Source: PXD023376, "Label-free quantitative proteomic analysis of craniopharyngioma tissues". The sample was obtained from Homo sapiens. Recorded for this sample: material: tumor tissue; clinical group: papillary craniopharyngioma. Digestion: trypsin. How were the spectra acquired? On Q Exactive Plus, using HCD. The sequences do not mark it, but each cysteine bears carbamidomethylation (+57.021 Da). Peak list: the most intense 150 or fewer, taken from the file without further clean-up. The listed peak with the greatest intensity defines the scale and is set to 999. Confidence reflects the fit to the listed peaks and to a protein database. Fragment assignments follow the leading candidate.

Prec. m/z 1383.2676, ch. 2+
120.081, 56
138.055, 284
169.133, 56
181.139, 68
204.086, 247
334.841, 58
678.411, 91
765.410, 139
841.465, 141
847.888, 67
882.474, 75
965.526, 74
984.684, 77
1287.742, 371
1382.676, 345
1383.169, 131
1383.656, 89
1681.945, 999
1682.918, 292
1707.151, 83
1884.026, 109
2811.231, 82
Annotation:
* 1681.945 = y16
* 1287.742 = y12
* 841.465 = y16^2
* 765.410 = b8-H2O
* 1884.026 = y18
* 965.526 = b10-H2O
Putative peptide: EGTPVSIVVTTPPEAPPALGTLHVVQR
Assignment confidence: 60%
Precursor neutral mass: 2764.521 Da